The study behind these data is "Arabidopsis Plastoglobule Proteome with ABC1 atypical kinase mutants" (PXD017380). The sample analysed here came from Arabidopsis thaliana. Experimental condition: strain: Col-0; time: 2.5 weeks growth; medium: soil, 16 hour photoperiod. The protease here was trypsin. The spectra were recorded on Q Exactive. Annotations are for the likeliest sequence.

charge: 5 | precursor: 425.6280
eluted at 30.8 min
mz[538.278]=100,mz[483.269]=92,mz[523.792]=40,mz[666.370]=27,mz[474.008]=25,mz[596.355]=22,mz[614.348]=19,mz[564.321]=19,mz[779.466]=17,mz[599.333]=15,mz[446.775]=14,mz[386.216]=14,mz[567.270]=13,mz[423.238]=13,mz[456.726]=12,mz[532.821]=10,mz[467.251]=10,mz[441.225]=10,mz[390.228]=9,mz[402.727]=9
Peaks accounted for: 390.228 y6^2, 441.225 y3, 446.775 y7^2, 532.821 y9^2, 538.278 y4, 567.270 internal PANFH, 599.333 y15^3, 614.348 y10^2, 666.370 y5, 779.466 y6
Proposed peptide: SGSPANFHVYTALLKPHER
Assignment confidence: 90%
Close rivals: none found
Calculated monoisotopic mass: 2123.0912 Da
Mass error: +5.8 ppm
Intensity explained: 48%
Bond coverage: 8 of 18
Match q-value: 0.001
Neutral mass: 2123.104 Da
Specificity: one end was not made by the enzyme
Residues the ladder does not order: S1-P4, A5-V9, T11-A12, H17-R19